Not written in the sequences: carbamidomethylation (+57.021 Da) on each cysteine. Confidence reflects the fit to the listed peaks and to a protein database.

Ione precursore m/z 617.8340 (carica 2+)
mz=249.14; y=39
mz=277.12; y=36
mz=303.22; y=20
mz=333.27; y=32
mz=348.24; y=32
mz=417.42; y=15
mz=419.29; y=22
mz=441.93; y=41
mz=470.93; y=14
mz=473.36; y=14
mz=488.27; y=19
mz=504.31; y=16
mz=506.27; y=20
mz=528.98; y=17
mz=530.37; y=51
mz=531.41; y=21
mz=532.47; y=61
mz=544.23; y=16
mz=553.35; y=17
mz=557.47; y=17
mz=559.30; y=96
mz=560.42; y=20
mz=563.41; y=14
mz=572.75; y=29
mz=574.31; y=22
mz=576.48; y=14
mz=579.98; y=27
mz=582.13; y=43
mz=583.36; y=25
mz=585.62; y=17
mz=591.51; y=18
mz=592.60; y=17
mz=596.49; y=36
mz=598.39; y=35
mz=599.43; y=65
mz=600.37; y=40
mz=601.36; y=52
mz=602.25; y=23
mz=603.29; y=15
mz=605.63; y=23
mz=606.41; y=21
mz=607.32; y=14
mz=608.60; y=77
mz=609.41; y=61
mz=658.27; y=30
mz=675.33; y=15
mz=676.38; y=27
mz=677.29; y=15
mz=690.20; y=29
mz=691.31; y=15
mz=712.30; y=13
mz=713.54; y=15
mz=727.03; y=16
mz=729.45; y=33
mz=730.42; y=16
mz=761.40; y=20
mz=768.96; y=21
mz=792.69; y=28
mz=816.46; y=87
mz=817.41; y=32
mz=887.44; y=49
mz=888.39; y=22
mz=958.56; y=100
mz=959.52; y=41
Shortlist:
1. YLAASLGPEGTR	0.99
Mods: none; Chemical formula: C54H87N15O18; Matched intensity: 44%; Bond coverage: 6 of 11; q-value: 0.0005; Residues the ladder does not order: Y1-L2, L6-G7, P8-E9, G10-R12
Interpreted peaks: 958.56 [y10], 559.30 [y5], 816.46 [y8], 608.60 [prec-H2O++], 601.36 [b6-H2O], 887.44 [y9], 249.14 [a2], 277.12 [b2], 729.45 [y7], 348.24 [b3], 817.41 [y8 isotope], 333.27 [y3], 676.38 [b7], 602.25 [b6-H2O isotope], 888.39 [y9 isotope], 419.29 [b4], 506.27 [b5], 560.42 [y5 isotope], 488.27 [b5-H2O], 730.42 [y7 isotope], 677.29 [b7 isotope]

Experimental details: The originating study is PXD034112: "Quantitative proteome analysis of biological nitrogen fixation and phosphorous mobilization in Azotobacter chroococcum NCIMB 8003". Label-free quantitative proteomics of the free-living diazotroph Azotobacter chroococcum grown under nitrogen-fixing (diazotrophic) and/or phosphorus-mobilizing conditions. Cells were sampled at matched growth and consumption rates to compare proteome changes between conditions. The dataset was later reanalysed to test how statistical methods affect functional enrichment. Sample conditions: organism: Azotobacter chroococcum; strain: NCIMB 8003; material: cells. The protease used was trypsin. Data were collected with CID fragmentation on Orbitrap Fusion. Fragment m/z values are accurate only to about 0.5.